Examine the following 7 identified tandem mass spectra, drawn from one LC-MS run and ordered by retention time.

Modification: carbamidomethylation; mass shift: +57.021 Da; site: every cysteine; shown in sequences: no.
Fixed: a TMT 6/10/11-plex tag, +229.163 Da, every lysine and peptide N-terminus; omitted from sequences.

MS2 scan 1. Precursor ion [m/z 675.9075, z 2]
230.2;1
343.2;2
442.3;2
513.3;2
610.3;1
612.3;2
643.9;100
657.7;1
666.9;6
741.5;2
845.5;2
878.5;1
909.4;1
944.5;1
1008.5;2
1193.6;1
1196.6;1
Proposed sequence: LVAVESM[+15.9949]K (0.90)
Protein match: TBC1 domain family member 15 (Tbc1d15, Q9CXF4)
Marked peaks:
230.2;1 (unknown)
343.2;2 (b1)
442.3;2 (b2)
513.3;2 (b3)
610.3;1 (y3)
612.3;2 (unknown)
643.9;100 (unknown)
657.7;1 (unknown)
666.9;6 (precursor-18^2)
741.5;2 (b5)
845.5;2 (unknown)
878.5;1 (unknown)
909.4;1 (unknown)
944.5;1 (unknown)
1008.5;2 (unknown)
1193.6;1 (unknown)
1196.6;1 (unknown)

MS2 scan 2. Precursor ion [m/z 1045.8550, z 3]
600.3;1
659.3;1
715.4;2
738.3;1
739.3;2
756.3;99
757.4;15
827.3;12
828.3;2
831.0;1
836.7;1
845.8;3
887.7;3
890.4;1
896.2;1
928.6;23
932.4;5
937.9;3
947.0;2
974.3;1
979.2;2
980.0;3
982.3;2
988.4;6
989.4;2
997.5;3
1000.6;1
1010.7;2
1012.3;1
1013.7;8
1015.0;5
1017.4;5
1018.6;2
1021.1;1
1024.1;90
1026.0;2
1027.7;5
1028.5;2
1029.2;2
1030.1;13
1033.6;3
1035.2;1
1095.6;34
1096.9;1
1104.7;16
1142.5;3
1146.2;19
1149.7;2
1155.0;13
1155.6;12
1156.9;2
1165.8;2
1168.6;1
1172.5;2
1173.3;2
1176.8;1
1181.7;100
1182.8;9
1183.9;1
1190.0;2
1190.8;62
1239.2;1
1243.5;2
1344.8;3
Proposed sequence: PAHM[+15.9949]LQEISSSYTTTTTITAPPSGNER (0.90)
Protein match: Acyl-CoA desaturase 1 (Scd1, P13516)
Marked peaks:
600.3;1 (unknown)
659.3;1 (unknown)
715.4;2 (unknown)
738.3;1 (unknown)
739.3;2 (unknown)
756.3;99 (y7)
757.4;15 (y7 isotope)
827.3;12 (y8)
828.3;2 (y8 isotope)
831.0;1 (unknown)
836.7;1 (unknown)
845.8;3 (b13^2)
887.7;3 (unknown)
890.4;1 (unknown)
896.2;1 (unknown)
928.6;23 (y9)
932.4;5 (unknown)
937.9;3 (unknown)
947.0;2 (unknown)
974.3;1 (unknown)
979.2;2 (unknown)
980.0;3 (unknown)
982.3;2 (unknown)
988.4;6 (unknown)
989.4;2 (unknown)
997.5;3 (b16^2)
1000.6;1 (unknown)
1010.7;2 (unknown)
1012.3;1 (unknown)
1013.7;8 (unknown)
1015.0;5 (unknown)
1017.4;5 (unknown)
1018.6;2 (unknown)
1021.1;1 (unknown)
1024.1;90 (unknown)
1026.0;2 (unknown)
1027.7;5 (unknown)
1028.5;2 (unknown)
1029.2;2 (unknown)
1030.1;13 (unknown)
1033.6;3 (y20-18^2)
1035.2;1 (unknown)
1095.6;34 (b18-18^2)
1096.9;1 (unknown)
1104.7;16 (b18^2)
1142.5;3 (y11)
1146.2;19 (b19-18^2)
1149.7;2 (unknown)
1155.0;13 (b19^2)
1155.6;12 (unknown)
1156.9;2 (unknown)
1165.8;2 (unknown)
1168.6;1 (unknown)
1172.5;2 (unknown)
1173.3;2 (unknown)
1176.8;1 (unknown)
1181.7;100 (b20-18^2)
1182.8;9 (unknown)
1183.9;1 (unknown)
1190.0;2 (unknown)
1190.8;62 (b20^2)
1239.2;1 (unknown)
1243.5;2 (unknown)
1344.8;3 (y13)

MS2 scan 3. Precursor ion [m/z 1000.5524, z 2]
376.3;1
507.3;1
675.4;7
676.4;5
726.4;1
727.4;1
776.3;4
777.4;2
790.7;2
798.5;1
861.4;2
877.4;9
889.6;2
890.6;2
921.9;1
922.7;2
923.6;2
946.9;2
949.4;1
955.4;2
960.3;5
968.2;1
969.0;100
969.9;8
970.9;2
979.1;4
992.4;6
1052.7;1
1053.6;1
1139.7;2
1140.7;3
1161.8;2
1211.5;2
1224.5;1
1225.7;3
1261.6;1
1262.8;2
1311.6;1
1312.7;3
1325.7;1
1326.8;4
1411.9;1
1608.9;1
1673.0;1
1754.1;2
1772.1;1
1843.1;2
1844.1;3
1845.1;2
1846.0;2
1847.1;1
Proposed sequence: VNM[+15.9949]VTASYITPAMK (0.90)
Protein match: Alpha-aminoadipic semialdehyde synthase, mitochondrial (Aass, Q99K67)
Marked peaks:
376.3;1 (unknown)
507.3;1 (unknown)
675.4;7 (y4)
676.4;5 (unknown)
726.4;1 (unknown)
727.4;1 (unknown)
776.3;4 (y5)
777.4;2 (y5 isotope)
790.7;2 (unknown)
798.5;1 (unknown)
861.4;2 (unknown)
877.4;9 (unknown)
889.6;2 (y6)
890.6;2 (y6 isotope)
921.9;1 (unknown)
922.7;2 (unknown)
923.6;2 (unknown)
946.9;2 (unknown)
949.4;1 (unknown)
955.4;2 (unknown)
960.3;5 (unknown)
968.2;1 (unknown)
969.0;100 (unknown)
969.9;8 (unknown)
970.9;2 (unknown)
979.1;4 (unknown)
992.4;6 (precursor-17^2)
1052.7;1 (unknown)
1053.6;1 (unknown)
1139.7;2 (unknown)
1140.7;3 (unknown)
1161.8;2 (unknown)
1211.5;2 (unknown)
1224.5;1 (unknown)
1225.7;3 (unknown)
1261.6;1 (unknown)
1262.8;2 (unknown)
1311.6;1 (unknown)
1312.7;3 (unknown)
1325.7;1 (b10)
1326.8;4 (unknown)
1411.9;1 (unknown)
1608.9;1 (unknown)
1673.0;1 (unknown)
1754.1;2 (unknown)
1772.1;1 (unknown)
1843.1;2 (unknown)
1844.1;3 (unknown)
1845.1;2 (unknown)
1846.0;2 (unknown)
1847.1;1 (unknown)

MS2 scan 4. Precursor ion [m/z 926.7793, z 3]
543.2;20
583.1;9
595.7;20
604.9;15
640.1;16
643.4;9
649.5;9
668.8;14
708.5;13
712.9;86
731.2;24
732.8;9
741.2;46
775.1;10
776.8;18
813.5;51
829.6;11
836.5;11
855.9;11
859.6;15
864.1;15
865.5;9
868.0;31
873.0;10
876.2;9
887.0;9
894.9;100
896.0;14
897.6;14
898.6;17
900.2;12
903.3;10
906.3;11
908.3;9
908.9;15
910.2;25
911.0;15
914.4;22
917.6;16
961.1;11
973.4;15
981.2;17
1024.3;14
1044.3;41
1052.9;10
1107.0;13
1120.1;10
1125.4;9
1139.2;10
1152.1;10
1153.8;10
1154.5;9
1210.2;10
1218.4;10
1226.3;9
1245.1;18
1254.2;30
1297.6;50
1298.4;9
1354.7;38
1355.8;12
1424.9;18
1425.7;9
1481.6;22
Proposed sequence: SMFLQMGTTAGPPGEAGGGAGMAEAPR (0.99)
Protein match: Neurabin-2 (Ppp1r9b, Q6R891)
Marked peaks:
543.2;20 (y5)
583.1;9 (unknown)
595.7;20 (unknown)
604.9;15 (unknown)
640.1;16 (unknown)
643.4;9 (unknown)
649.5;9 (unknown)
668.8;14 (unknown)
708.5;13 (b4)
712.9;86 (y16^2)
731.2;24 (y7)
732.8;9 (unknown)
741.2;46 (y17^2)
775.1;10 (b13^2)
776.8;18 (y18^2)
813.5;51 (unknown)
829.6;11 (unknown)
836.5;11 (b5)
855.9;11 (unknown)
859.6;15 (unknown)
864.1;15 (unknown)
865.5;9 (unknown)
868.0;31 (b15^2)
873.0;10 (unknown)
876.2;9 (unknown)
887.0;9 (unknown)
894.9;100 (unknown)
896.0;14 (unknown)
897.6;14 (unknown)
898.6;17 (unknown)
900.2;12 (unknown)
903.3;10 (b16^2)
906.3;11 (y21^2)
908.3;9 (unknown)
908.9;15 (unknown)
910.2;25 (unknown)
911.0;15 (unknown)
914.4;22 (unknown)
917.6;16 (unknown)
961.1;11 (unknown)
973.4;15 (y11)
981.2;17 (unknown)
1024.3;14 (b7 or b20^2)
1044.3;41 (y12)
1052.9;10 (b21^2)
1107.0;13 (unknown)
1120.1;10 (unknown)
1125.4;9 (b8)
1139.2;10 (unknown)
1152.1;10 (unknown)
1153.8;10 (unknown)
1154.5;9 (unknown)
1210.2;10 (unknown)
1218.4;10 (b24^2)
1226.3;9 (unknown)
1245.1;18 (unknown)
1254.2;30 (b25^2)
1297.6;50 (b10)
1298.4;9 (unknown)
1354.7;38 (b11)
1355.8;12 (b11 isotope)
1424.9;18 (unknown)
1425.7;9 (unknown)
1481.6;22 (y17)

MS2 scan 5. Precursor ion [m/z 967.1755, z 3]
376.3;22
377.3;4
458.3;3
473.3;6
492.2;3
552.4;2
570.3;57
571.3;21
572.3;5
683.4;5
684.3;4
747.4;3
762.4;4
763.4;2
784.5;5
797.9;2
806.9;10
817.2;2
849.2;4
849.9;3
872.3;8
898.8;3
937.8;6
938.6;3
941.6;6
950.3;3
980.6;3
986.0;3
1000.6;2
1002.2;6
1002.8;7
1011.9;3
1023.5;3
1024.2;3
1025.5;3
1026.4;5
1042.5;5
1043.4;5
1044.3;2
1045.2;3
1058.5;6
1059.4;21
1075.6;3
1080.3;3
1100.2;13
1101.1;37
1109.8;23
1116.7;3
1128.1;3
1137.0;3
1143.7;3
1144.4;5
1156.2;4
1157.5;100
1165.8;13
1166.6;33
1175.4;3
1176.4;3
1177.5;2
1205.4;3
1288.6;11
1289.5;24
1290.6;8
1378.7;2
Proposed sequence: FDYTQQYIPHGYMELTIPPK (0.99)
Protein match: Kynurenine 3-monooxygenase (Kmo, Q91WN4)
Marked peaks:
376.3;22 (y1)
377.3;4 (y1 isotope)
458.3;3 (unknown)
473.3;6 (y2)
492.2;3 (b2)
552.4;2 (unknown)
570.3;57 (y3)
571.3;21 (y3 isotope)
572.3;5 (unknown)
683.4;5 (y4)
684.3;4 (unknown)
747.4;3 (unknown)
762.4;4 (unknown)
763.4;2 (unknown)
784.5;5 (y5)
797.9;2 (unknown)
806.9;10 (unknown)
817.2;2 (unknown)
849.2;4 (unknown)
849.9;3 (unknown)
872.3;8 (unknown)
898.8;3 (unknown)
937.8;6 (unknown)
938.6;3 (unknown)
941.6;6 (unknown)
950.3;3 (unknown)
980.6;3 (unknown)
986.0;3 (unknown)
1000.6;2 (unknown)
1002.2;6 (unknown)
1002.8;7 (unknown)
1011.9;3 (unknown)
1023.5;3 (unknown)
1024.2;3 (unknown)
1025.5;3 (unknown)
1026.4;5 (unknown)
1042.5;5 (unknown)
1043.4;5 (unknown)
1044.3;2 (unknown)
1045.2;3 (unknown)
1058.5;6 (b15^2)
1059.4;21 (unknown)
1075.6;3 (unknown)
1080.3;3 (unknown)
1100.2;13 (b16-18^2)
1101.1;37 (unknown)
1109.8;23 (unknown)
1116.7;3 (unknown)
1128.1;3 (unknown)
1137.0;3 (unknown)
1143.7;3 (unknown)
1144.4;5 (unknown)
1156.2;4 (unknown)
1157.5;100 (y8 or b7-18)
1165.8;13 (b17^2)
1166.6;33 (unknown)
1175.4;3 (b7)
1176.4;3 (b7 isotope)
1177.5;2 (unknown)
1205.4;3 (unknown)
1288.6;11 (b8)
1289.5;24 (unknown)
1290.6;8 (unknown)
1378.7;2 (unknown)

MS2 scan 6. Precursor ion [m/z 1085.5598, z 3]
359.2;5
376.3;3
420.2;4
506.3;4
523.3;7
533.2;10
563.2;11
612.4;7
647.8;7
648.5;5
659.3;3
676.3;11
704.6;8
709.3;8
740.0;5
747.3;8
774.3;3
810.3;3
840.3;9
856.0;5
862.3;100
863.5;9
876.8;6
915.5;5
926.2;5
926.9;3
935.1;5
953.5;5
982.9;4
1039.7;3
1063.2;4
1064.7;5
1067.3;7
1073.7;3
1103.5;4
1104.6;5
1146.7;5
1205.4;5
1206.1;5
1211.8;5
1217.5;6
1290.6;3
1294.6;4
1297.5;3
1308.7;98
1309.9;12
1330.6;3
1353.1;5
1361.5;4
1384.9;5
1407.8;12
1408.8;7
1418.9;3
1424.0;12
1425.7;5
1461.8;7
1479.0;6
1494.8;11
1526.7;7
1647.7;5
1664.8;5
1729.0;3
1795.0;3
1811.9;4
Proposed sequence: ELPAGINSIVAIASYTGYNQEDSVIMNR (0.90)
Protein match: DNA-directed RNA polymerase II subunit RPB2 (Polr2b, Q8CFI7)
Marked peaks:
359.2;5 (b1)
376.3;3 (unknown)
420.2;4 (y3)
506.3;4 (unknown)
523.3;7 (unknown)
533.2;10 (y4)
563.2;11 (b9^2)
612.4;7 (unknown)
647.8;7 (unknown)
648.5;5 (unknown)
659.3;3 (unknown)
676.3;11 (unknown)
704.6;8 (unknown)
709.3;8 (unknown)
740.0;5 (unknown)
747.3;8 (unknown)
774.3;3 (unknown)
810.3;3 (unknown)
840.3;9 (unknown)
856.0;5 (b15-18^2)
862.3;100 (unknown)
863.5;9 (unknown)
876.8;6 (unknown)
915.5;5 (unknown)
926.2;5 (unknown)
926.9;3 (unknown)
935.1;5 (b17-18^2)
953.5;5 (unknown)
982.9;4 (unknown)
1039.7;3 (unknown)
1063.2;4 (unknown)
1064.7;5 (unknown)
1067.3;7 (unknown)
1073.7;3 (unknown)
1103.5;4 (unknown)
1104.6;5 (unknown)
1146.7;5 (b20^2)
1205.4;5 (unknown)
1206.1;5 (unknown)
1211.8;5 (unknown)
1217.5;6 (unknown)
1290.6;3 (unknown)
1294.6;4 (unknown)
1297.5;3 (unknown)
1308.7;98 (unknown)
1309.9;12 (unknown)
1330.6;3 (unknown)
1353.1;5 (unknown)
1361.5;4 (unknown)
1384.9;5 (unknown)
1407.8;12 (b12)
1408.8;7 (b12 isotope)
1418.9;3 (unknown)
1424.0;12 (unknown)
1425.7;5 (y12)
1461.8;7 (b13-17)
1479.0;6 (b13)
1494.8;11 (unknown)
1526.7;7 (y13)
1647.7;5 (unknown)
1664.8;5 (unknown)
1729.0;3 (b15)
1795.0;3 (unknown)
1811.9;4 (unknown)

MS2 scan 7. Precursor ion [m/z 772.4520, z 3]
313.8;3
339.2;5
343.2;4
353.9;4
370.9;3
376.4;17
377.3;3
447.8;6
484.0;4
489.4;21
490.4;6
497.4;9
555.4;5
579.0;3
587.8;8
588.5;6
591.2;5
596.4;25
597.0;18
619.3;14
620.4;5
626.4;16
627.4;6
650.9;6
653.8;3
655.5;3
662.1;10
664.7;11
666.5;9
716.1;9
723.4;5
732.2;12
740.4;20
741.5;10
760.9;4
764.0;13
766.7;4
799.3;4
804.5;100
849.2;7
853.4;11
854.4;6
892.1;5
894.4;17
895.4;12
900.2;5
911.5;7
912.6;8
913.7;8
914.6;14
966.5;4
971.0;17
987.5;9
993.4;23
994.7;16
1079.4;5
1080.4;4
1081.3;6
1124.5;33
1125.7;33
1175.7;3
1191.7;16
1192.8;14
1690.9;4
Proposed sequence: IFEFQVMPQLLNHLK (0.99)
Marked peaks:
313.8;3 (y3^2)
339.2;5 (unknown)
343.2;4 (b1)
353.9;4 (unknown)
370.9;3 (unknown)
376.4;17 (y1)
377.3;3 (y1 isotope)
447.8;6 (unknown)
484.0;4 (unknown)
489.4;21 (y2)
490.4;6 (y2 isotope)
497.4;9 (b6^2)
555.4;5 (unknown)
579.0;3 (unknown)
587.8;8 (y8-17^2 or y8-18^2)
588.5;6 (unknown)
591.2;5 (unknown)
596.4;25 (y8^2)
597.0;18 (unknown)
619.3;14 (b3)
620.4;5 (b3 isotope)
626.4;16 (y3)
627.4;6 (y3 isotope)
650.9;6 (unknown)
653.8;3 (unknown)
655.5;3 (unknown)
662.1;10 (y9^2)
664.7;11 (unknown)
666.5;9 (b9-18^2)
716.1;9 (unknown)
723.4;5 (unknown)
732.2;12 (b10^2)
740.4;20 (y4)
741.5;10 (y4 isotope)
760.9;4 (unknown)
764.0;13 (unknown)
766.7;4 (unknown)
799.3;4 (unknown)
804.5;100 (unknown)
849.2;7 (y12^2)
853.4;11 (y5)
854.4;6 (y5 isotope)
892.1;5 (unknown)
894.4;17 (b5)
895.4;12 (b5 isotope)
900.2;5 (unknown)
911.5;7 (unknown)
912.6;8 (unknown)
913.7;8 (y13^2)
914.6;14 (unknown)
966.5;4 (y6)
971.0;17 (b14^2)
987.5;9 (y14^2)
993.4;23 (b6)
994.7;16 (unknown)
1079.4;5 (unknown)
1080.4;4 (unknown)
1081.3;6 (unknown)
1124.5;33 (b7)
1125.7;33 (unknown)
1175.7;3 (unknown)
1191.7;16 (y8)
1192.8;14 (y8 isotope)
1690.9;4 (unknown)

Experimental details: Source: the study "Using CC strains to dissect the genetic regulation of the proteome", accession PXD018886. Sample origin: Mus musculus. Sample conditions: material: liver; strain: Collaborative Cross inbred strains (mixed); mixed: 10 Collaborative Cross mice of both sexes plus pooled reference channel. The digestion used trypsin. Setup: Orbitrap Fusion Lumos, CID. Fragment m/z values are accurate only to about 0.5.